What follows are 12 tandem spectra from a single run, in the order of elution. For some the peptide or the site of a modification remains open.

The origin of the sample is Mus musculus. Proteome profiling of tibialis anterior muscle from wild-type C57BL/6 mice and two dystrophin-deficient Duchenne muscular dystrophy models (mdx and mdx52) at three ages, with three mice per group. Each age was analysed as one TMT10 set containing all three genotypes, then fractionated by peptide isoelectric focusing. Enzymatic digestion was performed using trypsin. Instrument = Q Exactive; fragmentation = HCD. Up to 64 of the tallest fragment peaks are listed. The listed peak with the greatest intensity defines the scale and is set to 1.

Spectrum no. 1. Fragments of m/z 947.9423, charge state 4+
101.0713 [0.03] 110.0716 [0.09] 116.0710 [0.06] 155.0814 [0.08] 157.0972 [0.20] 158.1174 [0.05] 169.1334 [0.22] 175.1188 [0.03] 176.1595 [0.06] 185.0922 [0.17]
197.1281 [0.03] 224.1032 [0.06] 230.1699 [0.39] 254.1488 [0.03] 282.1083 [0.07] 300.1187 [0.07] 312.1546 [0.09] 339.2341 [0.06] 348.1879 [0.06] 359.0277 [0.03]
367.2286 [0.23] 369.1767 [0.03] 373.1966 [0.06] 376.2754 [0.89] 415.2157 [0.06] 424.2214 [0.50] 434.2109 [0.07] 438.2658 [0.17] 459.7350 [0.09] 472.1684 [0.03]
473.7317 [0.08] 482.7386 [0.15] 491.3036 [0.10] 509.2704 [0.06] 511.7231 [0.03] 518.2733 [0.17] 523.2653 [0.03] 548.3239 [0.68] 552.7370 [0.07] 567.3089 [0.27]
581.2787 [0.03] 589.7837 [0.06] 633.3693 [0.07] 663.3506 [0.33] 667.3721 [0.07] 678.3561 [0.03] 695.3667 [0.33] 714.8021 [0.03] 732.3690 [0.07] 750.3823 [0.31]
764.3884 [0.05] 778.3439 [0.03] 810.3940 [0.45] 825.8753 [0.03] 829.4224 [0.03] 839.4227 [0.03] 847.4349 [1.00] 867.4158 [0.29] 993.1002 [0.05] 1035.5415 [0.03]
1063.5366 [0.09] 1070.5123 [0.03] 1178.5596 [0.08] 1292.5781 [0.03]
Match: (+229.16)-HAEQN(+0.98)GPVDGQGDNPGSQAAEHGADTAVPSDGDK(+229.16) selected as M+1
Reliability: very likely
PTMs: a TMT 6/10/11-plex tag on the N-terminus, deamidation on N5 and a TMT 6/10/11-plex tag on K34
Monoisotopic mass: 3786.7359 Da
Cleavages seen: 16 of 33
Peak labels:
376.2754  y1
491.3036  y2
548.3239  y3
663.3506  y4
750.3823  y5
847.4349  y6
424.2214  y6++
509.2704  y8++
367.2286  b1
438.2658  b2
567.3089  b3
695.3667  b4
348.1879  b4++
810.3940  b5
867.4158  b6
434.2109  b6++
482.7386  b7++
1063.5366  b8
1178.5596  b9
589.7837  b9++
732.3690  y5-H2O
829.4224  y6-H2O
415.2157  y6-H2O++
473.7317  b7-H2O++
523.2653  b8-H2O++
339.2341  a1
667.3721  a4
839.4227  a6
1035.5415  a8
155.0814  int GP
157.0972  int PS-CO
169.1334  int PV-CO
185.0922  int PS
197.1281  int PV
254.1488  int GPV
282.1083  int PSD-H2O
300.1187  int PSD
312.1546  int PVD
369.1767  int N(+0.98)GPV
472.1684  int PSDGD
101.0713  imm(Q)
110.0716  imm(H)
230.1699  intact tag

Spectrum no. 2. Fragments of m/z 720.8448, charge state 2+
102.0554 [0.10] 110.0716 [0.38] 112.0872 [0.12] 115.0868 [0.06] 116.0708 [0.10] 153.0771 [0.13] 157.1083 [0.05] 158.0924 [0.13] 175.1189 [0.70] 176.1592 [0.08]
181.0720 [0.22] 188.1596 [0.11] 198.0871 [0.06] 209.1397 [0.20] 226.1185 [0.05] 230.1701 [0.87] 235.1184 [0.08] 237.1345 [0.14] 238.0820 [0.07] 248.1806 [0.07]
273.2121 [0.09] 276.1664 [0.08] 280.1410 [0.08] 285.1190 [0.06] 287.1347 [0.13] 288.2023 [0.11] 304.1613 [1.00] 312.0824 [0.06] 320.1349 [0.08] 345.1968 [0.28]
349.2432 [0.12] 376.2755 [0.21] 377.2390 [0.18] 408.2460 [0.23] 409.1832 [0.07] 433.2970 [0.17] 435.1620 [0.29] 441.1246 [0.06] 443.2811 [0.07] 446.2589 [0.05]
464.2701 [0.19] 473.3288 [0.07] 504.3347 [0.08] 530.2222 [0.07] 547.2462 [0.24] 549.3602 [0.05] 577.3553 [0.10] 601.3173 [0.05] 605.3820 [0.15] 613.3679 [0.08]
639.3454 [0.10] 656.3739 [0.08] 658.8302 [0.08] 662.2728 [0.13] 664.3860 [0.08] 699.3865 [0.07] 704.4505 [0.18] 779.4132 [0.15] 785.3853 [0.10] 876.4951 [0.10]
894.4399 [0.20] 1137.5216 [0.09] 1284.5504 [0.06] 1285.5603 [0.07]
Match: (+229.16)-FSLSDDQN(+0.98)ER
Reliability: near certain
PTMs: a TMT 6/10/11-plex tag on the N-terminus and deamidation on N8
Monoisotopic mass: 1439.6731 Da
Cleavages seen: 8 of 9
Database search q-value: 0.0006
Peak labels:
175.1189  y1
304.1613  y2
547.2462  y4
662.2728  y5
377.2390  b1
464.2701  b2
577.3553  b3
664.3860  b4
779.4132  b5
894.4399  b6
1137.5216  b8
157.1083  y1-H2O
158.0924  y1-NH3
287.1347  y2-NH3
530.2222  y4-NH3
446.2589  b2-H2O
349.2432  a1
549.3602  a3
102.0554  imm(E)
112.0872  imm(R-NH3)
230.1701  intact tag

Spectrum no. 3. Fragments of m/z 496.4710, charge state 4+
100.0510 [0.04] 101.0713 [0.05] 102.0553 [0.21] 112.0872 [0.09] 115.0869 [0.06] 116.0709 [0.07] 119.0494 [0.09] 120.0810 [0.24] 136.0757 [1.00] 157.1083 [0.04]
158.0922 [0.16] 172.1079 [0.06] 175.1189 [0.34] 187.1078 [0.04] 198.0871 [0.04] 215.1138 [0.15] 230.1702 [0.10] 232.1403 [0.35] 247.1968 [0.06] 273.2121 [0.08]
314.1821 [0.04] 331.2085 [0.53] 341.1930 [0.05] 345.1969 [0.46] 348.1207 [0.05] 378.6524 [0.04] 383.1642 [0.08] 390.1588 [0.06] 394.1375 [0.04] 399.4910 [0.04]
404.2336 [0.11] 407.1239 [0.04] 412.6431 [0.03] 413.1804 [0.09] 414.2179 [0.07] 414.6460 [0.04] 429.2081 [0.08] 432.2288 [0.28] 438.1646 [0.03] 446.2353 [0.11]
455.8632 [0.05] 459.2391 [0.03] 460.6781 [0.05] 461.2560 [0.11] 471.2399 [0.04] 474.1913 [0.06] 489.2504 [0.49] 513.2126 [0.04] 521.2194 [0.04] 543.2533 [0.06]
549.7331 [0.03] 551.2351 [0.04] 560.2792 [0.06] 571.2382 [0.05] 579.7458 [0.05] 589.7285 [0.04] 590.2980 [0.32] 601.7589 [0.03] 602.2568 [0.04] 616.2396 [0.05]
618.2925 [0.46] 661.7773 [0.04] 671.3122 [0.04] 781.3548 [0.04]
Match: (+229.16)-DSGEYTFEVQNDVGR, carrying a calcium ion in place of two protons (+37.947 Da) at an undetermined site
Reliability: very likely
Peak labels:
175.1189  y1
232.1403  y2
331.2085  y3
446.2353  y4
560.2792  y5
551.2351  y9++
601.7589  y10++
345.1969  b1
432.2288  b2
489.2504  b3
618.2925  b4
781.3548  b5
157.1083  y1-H2O
158.0922  y1-NH3
215.1138  y2-NH3
314.1821  y3-NH3
429.2081  y4-NH3
543.2533  y5-NH3
671.3122  y6-NH3
414.2179  b2-H2O
471.2399  b3-H2O
404.2336  a2
461.2560  a3
590.2980  a4
101.0713  imm(Q)
102.0553  imm(E)
112.0872  imm(R-NH3)
120.0810  imm(F)
136.0757  imm(Y)
230.1702  intact tag
602.2568  y10++ 13C

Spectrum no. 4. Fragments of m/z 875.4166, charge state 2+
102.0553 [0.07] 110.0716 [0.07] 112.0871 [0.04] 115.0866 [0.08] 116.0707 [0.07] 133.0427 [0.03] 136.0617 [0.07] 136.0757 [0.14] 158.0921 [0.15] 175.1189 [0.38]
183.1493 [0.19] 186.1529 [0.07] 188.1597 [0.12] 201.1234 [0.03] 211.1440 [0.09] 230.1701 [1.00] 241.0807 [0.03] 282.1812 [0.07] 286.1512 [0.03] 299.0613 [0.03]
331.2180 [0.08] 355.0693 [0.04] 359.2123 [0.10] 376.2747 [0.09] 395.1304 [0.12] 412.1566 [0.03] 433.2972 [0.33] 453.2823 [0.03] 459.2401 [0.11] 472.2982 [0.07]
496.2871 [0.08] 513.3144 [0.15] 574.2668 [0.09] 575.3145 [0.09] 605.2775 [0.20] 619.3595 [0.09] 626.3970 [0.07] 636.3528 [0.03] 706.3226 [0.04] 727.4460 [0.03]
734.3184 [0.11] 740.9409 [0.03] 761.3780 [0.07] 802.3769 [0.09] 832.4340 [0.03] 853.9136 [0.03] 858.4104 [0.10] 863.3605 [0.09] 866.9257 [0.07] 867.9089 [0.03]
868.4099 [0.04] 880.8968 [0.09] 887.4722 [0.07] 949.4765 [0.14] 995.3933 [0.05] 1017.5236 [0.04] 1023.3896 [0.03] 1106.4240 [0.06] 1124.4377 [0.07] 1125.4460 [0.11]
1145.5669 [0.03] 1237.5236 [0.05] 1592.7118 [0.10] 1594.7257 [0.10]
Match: (+229.16)-YD(-18.01)DEEC(+57.02)TLPIAGR
Reliability: toss-up
Close rivals: (+229.16)-YDD(-18.01)EEC(+57.02)TLPIAGR - toss-up
Peak labels for the first candidate:
175.1189  y1
513.3144  y5
626.3970  y6
727.4460  y7
887.4722  y8
1145.5669  y10
605.2775  b3
734.3184  b4
863.3605  b5
1023.3896  b6
1124.4377  b7
1237.5236  b8
158.0921  y1-NH3
286.1512  y3-NH3
496.2871  y5-NH3
1106.4240  b7-H2O
706.3226  a4
995.3933  a6
282.1812  int PIA
102.0553  imm(E)
112.0871  imm(R-NH3)
133.0427  imm(C(cam))
136.0757  imm(Y)
230.1701  intact tag

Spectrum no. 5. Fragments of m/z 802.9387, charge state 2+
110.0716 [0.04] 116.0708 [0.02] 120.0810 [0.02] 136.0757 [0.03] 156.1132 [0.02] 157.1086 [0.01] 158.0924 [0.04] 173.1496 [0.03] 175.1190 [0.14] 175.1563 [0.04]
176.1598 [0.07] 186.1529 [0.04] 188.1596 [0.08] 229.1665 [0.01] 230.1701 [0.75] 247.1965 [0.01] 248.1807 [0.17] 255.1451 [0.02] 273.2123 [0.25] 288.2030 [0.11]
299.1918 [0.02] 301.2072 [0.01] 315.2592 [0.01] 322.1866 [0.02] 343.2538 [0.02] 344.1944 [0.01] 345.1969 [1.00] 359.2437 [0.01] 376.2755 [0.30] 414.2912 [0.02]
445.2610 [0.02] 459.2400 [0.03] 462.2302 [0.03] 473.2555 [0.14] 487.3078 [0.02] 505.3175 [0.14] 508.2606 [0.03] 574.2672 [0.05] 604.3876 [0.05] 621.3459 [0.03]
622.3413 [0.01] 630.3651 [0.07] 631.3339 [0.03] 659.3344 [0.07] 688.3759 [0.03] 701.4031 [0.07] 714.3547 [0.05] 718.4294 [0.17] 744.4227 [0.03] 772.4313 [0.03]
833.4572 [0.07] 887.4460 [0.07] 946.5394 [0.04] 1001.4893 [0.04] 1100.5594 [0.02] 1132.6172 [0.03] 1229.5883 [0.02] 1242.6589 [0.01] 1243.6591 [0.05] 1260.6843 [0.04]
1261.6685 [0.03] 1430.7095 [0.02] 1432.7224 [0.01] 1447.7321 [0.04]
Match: (+229.16)-N(+0.98)QWIDNVEK(+229.16)
Reliability: near certain
PTMs: a TMT 6/10/11-plex tag on the N-terminus, deamidation on N1 and a TMT 6/10/11-plex tag on K9
Monoisotopic mass: 1603.8612 Da
Cleavages seen: 8 of 8
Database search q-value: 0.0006
Peak labels:
376.2755  y1
505.3175  y2
604.3876  y3
718.4294  y4
833.4572  y5
946.5394  y6
1132.6172  y7
1260.6843  y8
345.1969  b1
473.2555  b2
659.3344  b3
887.4460  b5
1001.4893  b6
1100.5594  b7
1229.5883  b8
487.3078  y2-H2O
701.4031  y4-NH3
1242.6589  y8-H2O
1243.6591  y8-NH3
445.2610  a2
631.3339  a3
230.1701  intact tag

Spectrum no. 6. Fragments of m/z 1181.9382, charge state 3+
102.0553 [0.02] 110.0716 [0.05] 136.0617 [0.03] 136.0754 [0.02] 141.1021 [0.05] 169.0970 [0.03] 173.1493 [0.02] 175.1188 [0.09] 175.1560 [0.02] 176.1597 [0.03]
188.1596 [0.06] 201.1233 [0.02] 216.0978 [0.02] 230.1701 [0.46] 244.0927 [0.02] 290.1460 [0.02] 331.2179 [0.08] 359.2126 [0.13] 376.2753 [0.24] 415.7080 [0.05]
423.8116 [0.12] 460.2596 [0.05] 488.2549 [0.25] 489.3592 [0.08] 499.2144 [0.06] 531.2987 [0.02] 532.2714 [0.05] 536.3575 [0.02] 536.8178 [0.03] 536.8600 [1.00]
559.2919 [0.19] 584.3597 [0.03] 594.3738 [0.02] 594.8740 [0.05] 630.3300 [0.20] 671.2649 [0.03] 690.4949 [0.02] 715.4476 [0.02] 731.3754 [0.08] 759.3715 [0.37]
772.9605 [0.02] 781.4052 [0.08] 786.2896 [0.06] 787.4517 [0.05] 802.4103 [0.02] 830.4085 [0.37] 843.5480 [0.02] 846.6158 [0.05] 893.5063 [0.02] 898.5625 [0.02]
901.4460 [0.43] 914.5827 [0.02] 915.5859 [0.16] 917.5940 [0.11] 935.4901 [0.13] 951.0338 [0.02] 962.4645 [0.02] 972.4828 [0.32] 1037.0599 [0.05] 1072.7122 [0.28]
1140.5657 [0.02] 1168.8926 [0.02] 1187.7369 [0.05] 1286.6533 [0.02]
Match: (+229.16)-EEAAEAAAPASQN(+0.98)GDDLENLEDPEK(+229.16)LK(+229.16) selected as M+1
Reliability: very likely
PTMs: a TMT 6/10/11-plex tag on the N-terminus, deamidation on N13, a TMT 6/10/11-plex tag on K25 and a TMT 6/10/11-plex tag on K27
Monoisotopic mass: 3541.7880 Da
Cleavages seen: 16 of 26
Peak labels:
376.2753  y1
489.3592  y2
846.6158  y3
423.8116  y3++
1072.7122  y5
536.8600  y5++
1187.7369  y6
594.3738  y6++
951.0338  y12++
1037.0599  y14++
359.2126  b1
488.2549  b2
559.2919  b3
630.3300  b4
759.3715  b5
830.4085  b6
901.4460  b7
972.4828  b8
1140.5657  b10
331.2179  a1
460.2596  a2
531.2987  a3
731.3754  a5
802.4103  a6
141.1021  int AP-CO
169.0970  int AP
216.0978  int SQ
244.0927  int QN(+0.98)
499.2144  int PASQN(+0.98)
584.3597  int PEK(+229.16)
102.0553  imm(E)
230.1701  intact tag
594.8740  y6++ 13C

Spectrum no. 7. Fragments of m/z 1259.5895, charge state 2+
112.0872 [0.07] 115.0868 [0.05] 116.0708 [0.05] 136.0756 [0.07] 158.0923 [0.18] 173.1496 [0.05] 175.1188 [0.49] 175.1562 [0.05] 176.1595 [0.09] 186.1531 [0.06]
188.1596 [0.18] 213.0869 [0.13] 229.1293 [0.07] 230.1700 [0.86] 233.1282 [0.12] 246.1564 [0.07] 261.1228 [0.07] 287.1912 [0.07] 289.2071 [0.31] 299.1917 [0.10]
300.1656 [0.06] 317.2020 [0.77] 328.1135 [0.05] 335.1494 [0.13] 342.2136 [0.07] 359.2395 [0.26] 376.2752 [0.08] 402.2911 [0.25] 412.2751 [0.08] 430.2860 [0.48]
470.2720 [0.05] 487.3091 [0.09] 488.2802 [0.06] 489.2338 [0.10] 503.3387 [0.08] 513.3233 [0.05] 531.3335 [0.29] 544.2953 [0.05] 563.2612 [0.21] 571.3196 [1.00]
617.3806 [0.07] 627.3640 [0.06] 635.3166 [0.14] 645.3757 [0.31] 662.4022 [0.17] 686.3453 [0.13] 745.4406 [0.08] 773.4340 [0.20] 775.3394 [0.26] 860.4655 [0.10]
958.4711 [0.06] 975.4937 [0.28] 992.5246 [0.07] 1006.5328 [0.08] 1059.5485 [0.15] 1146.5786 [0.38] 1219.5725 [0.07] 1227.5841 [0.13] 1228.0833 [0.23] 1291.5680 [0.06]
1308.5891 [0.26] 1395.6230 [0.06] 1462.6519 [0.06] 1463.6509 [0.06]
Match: (+229.16)-SLTNQSDW(+31.99)DSPYLDM(+15.99)ELAR
Reliability: very likely
PTMs: a TMT 6/10/11-plex tag on the N-terminus, dioxidation on W8 and oxidation on M15
Monoisotopic mass: 2517.1532 Da
Cleavages seen: 14 of 18
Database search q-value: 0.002
Peak labels:
175.1188  y1
246.1564  y2
359.2395  y3
488.2802  y4
635.3166  y5
317.2020  b1
430.2860  b2
531.3335  b3
645.3757  b4
773.4340  b5
860.4655  b6
975.4937  b7
1308.5891  b9
1395.6230  b10
158.0923  y1-NH3
229.1293  y2-NH3
342.2136  y3-NH3
470.2720  y4-H2O
571.3196  y5-CH4SO
686.3453  y6-CH4SO
1059.5485  y9-CH4SO
1146.5786  y10-CH4SO
412.2751  b2-H2O
513.3233  b3-H2O
627.3640  b4-H2O
958.4711  b7-NH3
1291.5680  b9-NH3
289.2071  a1
402.2911  a2
503.3387  a3
617.3806  a4
745.4406  a5
1227.5841  p-CH4SO++
233.1282  int PY-CO
261.1228  int PY
489.2338  int PYLD
112.0872  imm(R-NH3)
136.0756  imm(Y)
230.1700  intact tag
1228.0833  p-CH4SO++ 13C

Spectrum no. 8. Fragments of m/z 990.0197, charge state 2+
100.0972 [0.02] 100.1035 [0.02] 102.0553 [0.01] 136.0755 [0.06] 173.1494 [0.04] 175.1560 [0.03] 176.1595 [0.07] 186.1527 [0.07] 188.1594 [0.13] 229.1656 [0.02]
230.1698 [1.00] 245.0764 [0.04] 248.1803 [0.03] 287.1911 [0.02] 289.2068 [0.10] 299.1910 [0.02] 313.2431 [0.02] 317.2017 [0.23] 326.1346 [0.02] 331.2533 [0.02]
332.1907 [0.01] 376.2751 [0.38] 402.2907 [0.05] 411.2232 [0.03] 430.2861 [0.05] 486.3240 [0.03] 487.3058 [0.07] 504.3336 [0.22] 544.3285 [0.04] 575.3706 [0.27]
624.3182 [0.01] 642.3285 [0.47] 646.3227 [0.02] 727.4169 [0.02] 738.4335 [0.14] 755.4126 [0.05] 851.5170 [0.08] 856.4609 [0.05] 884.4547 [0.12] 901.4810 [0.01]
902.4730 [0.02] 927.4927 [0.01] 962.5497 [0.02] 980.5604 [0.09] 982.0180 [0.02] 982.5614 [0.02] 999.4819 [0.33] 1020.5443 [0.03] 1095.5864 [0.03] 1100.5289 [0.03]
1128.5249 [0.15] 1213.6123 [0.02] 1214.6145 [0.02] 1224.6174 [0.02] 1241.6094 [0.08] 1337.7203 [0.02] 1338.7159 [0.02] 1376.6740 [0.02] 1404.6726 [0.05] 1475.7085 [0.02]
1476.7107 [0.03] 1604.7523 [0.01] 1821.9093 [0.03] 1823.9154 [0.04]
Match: (+229.16)-SID(-18.01)DLEDELYAQK(+229.16)
Reliability: toss-up
Close rivals: (+229.16)-SIDD(-18.01)LEDELYAQK(+229.16) - toss-up
Peak labels for the first candidate:
376.2751  y1
504.3336  y2
575.3706  y3
738.4335  y4
851.5170  y5
980.5604  y6
1095.5864  y7
1337.7203  y9
317.2017  b1
430.2861  b2
642.3285  b4
755.4126  b5
884.4547  b6
999.4819  b7
1128.5249  b8
1241.6094  b9
1404.6726  b10
1475.7085  b11
486.3240  y2-H2O
487.3058  y2-NH3
962.5497  y6-H2O
624.3182  b4-H2O
289.2068  a1
402.2907  a2
727.4169  a5
856.4609  a6
1100.5289  a8
1213.6123  a9
1376.6740  a10
245.0764  int ED
326.1346  int ID(-18.01)D
102.0553  imm(E)
136.0755  imm(Y)
230.1698  intact tag
1214.6145  a9 13C
1338.7159  y9 13C
1476.7107  b11 13C

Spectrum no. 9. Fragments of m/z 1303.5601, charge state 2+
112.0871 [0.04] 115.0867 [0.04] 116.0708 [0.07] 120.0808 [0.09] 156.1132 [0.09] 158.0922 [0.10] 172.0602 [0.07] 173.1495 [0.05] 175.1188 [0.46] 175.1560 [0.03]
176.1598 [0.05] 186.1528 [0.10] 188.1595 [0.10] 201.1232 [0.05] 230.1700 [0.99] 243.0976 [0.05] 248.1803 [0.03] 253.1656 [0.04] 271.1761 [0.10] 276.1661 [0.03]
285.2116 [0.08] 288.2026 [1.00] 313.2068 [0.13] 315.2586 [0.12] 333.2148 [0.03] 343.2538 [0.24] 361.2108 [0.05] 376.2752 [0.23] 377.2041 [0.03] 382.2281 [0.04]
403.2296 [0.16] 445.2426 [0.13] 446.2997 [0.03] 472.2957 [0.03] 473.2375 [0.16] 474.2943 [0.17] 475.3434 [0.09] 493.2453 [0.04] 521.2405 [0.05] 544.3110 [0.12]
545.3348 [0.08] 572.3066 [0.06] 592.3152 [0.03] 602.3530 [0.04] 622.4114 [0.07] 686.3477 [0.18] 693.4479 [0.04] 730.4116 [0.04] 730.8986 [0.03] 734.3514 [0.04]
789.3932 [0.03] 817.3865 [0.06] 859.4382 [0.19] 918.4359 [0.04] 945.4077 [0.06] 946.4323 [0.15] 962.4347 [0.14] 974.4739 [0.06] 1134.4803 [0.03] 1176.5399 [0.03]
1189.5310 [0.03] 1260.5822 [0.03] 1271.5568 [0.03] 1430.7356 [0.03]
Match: (+229.16)-MC(+57.02)VNM(+15.99)EWGAFGDNGC(+57.02)LDDLR selected as M+1
Reliability: very likely
Close rivals: (+229.16)-MC(+57.02)VNMEW(+15.99)GAFGDNGC(+57.02)LDDLR selected as M+1 - long shot
PTMs: a TMT 6/10/11-plex tag on the N-terminus, carbamidomethylation on C2, oxidation on M5 and carbamidomethylation on C15
Monoisotopic mass: 2604.1068 Da
Cleavages seen: 8 of 19
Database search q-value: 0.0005
Peak labels for the first candidate:
175.1188  y1
288.2026  y2
403.2296  y3
962.4347  y8
1134.4803  y10
361.2108  b1
521.2405  b2
734.3514  b4
158.0922  y1-NH3
271.1761  y2-NH3
945.4077  y8-NH3
817.3865  b5-CH4SO
946.4323  b6-CH4SO
1189.5310  b8-CH4SO
333.2148  a1
493.2453  a2
592.3152  a3
112.0871  imm(R-NH3)
120.0808  imm(F)
230.1700  intact tag

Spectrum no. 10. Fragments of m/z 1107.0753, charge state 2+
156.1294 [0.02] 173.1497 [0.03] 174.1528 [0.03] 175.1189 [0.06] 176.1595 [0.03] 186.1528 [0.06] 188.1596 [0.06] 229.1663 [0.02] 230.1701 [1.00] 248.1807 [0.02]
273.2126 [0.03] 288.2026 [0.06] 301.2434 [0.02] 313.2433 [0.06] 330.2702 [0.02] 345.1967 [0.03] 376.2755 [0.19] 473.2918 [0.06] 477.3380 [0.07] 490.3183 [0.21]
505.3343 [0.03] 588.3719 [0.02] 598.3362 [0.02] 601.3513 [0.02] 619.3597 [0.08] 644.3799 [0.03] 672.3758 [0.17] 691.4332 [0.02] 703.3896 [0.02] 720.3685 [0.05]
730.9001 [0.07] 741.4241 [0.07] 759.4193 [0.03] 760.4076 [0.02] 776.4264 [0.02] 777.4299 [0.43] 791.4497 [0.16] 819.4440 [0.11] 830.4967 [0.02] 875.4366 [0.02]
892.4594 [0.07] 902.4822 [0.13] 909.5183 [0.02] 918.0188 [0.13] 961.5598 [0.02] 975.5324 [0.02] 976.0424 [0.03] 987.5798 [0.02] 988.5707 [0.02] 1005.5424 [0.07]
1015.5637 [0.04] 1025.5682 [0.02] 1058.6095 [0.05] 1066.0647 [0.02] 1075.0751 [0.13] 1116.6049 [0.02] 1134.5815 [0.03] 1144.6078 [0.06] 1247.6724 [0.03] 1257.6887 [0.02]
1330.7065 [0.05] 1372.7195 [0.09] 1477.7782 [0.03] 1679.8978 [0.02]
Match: (+229.16)-VDK(+100.02)FM(+15.99)IELDGTENK(+229.16)
Reliability: very likely
PTMs: a TMT 6/10/11-plex tag on the N-terminus, succinylation on K3, oxidation on M5 and a TMT 6/10/11-plex tag on K14
Monoisotopic mass: 2212.1339 Da
Cleavages seen: 10 of 13
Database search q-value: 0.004
Peak labels:
376.2755  y1
490.3183  y2
619.3597  y3
777.4299  y5
892.4594  y6
1005.5424  y7
1134.5815  y8
1247.6724  y9
672.3758  b3
819.4440  b4
473.2918  y2-NH3
601.3513  y3-H2O
759.4193  y5-H2O
760.4076  y5-NH3
875.4366  y6-NH3
1330.7065  y10-CH4SO
1477.7782  y11-CH4SO
902.4822  b5-CH4SO
1015.5637  b6-CH4SO
1144.6078  b7-CH4SO
1257.6887  b8-CH4SO
1372.7195  b9-CH4SO
301.2434  a1
644.3799  a3
791.4497  a4
1075.0751  p-CH4SO++
230.1701  intact tag

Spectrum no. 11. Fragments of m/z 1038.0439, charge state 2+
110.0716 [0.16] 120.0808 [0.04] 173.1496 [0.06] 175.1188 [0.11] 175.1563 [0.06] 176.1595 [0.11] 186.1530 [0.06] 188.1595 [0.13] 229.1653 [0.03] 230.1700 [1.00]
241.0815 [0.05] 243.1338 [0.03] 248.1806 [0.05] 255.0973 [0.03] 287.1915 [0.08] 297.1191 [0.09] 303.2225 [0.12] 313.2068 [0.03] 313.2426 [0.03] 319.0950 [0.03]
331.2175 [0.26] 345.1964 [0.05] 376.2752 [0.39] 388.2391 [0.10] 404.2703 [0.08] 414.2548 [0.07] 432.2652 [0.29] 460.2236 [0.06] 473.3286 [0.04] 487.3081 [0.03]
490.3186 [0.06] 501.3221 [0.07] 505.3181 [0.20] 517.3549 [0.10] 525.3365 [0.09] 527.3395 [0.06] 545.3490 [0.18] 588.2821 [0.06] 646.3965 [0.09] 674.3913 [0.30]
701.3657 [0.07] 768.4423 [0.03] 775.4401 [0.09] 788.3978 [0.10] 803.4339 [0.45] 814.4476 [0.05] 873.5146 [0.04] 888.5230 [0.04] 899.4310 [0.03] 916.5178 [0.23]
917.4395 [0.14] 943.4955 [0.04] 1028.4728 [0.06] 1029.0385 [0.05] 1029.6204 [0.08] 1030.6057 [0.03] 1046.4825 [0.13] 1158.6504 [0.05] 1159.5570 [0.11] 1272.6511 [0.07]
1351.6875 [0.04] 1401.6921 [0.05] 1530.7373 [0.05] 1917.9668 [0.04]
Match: (+229.16)-TTLEELLEED(-18.01)GEEK(+229.16)
Reliability: likely
Close rivals: (+229.16)-TTLEELLEEDGE(-18.01)EK(+229.16) - long shot
Peak labels for the first candidate:
376.2752  y1
505.3181  y2
788.3978  y5
917.4395  y6
1046.4825  y7
1159.5570  y8
1272.6511  y9
1401.6921  y10
1530.7373  y11
331.2175  b1
432.2652  b2
545.3490  b3
674.3913  b4
803.4339  b5
916.5178  b6
1158.6504  b8
487.3081  y2-H2O
899.4310  y6-H2O
1028.4728  y7-H2O
414.2548  b2-H2O
527.3395  b3-H2O
303.2225  a1
404.2703  a2
517.3549  a3
646.3965  a4
775.4401  a5
888.5230  a6
1029.0385  p-H2O++
243.1338  int LE
230.1700  intact tag

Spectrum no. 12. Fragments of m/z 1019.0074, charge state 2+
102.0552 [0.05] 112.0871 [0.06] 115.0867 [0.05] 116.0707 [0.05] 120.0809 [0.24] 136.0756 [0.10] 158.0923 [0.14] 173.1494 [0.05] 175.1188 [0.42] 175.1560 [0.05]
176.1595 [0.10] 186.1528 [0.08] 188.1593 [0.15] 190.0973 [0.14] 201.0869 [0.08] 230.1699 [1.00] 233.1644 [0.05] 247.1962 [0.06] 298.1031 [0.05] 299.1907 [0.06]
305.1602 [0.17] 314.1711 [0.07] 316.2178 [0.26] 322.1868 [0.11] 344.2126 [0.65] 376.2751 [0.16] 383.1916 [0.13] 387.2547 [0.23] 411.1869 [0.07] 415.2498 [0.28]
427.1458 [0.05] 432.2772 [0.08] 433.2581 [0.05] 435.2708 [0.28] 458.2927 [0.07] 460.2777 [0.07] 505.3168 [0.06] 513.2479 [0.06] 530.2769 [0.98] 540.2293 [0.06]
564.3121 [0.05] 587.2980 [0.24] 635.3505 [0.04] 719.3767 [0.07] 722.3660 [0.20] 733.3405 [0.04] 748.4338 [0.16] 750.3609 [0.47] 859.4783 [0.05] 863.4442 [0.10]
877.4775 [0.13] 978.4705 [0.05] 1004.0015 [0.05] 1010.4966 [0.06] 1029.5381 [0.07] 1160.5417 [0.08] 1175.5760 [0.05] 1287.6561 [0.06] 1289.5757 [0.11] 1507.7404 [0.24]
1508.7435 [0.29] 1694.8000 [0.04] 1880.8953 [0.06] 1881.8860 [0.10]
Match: (+229.16)-NADGYIDAE(-18.01)ELAEIFR
Reliability: likely
Close rivals: (+229.16)-NADGYID(-18.01)AEELAEIFR - long shot
Peak labels for the first candidate:
175.1188  y1
322.1868  y2
435.2708  y3
564.3121  y4
635.3505  y5
748.4338  y6
877.4775  y7
1287.6561  y11
1507.7404  y13
344.2126  b1
415.2498  b2
530.2769  b3
587.2980  b4
750.3609  b5
863.4442  b6
978.4705  b7
1160.5417  b9
1289.5757  b10
158.0923  y1-NH3
305.1602  y2-NH3
513.2479  b3-NH3
733.3405  b5-NH3
316.2178  a1
387.2547  a2
722.3660  a5
1010.4966  p-NH3++
201.0869  int AE
298.1031  int DAE(-18.01)
314.1711  int ELA
411.1869  int IDAE(-18.01)
427.1458  int DAE(-18.01)E
102.0552  imm(E)
112.0871  imm(R-NH3)
120.0809  imm(F)
136.0756  imm(Y)
230.1699  intact tag
1508.7435  y13 13C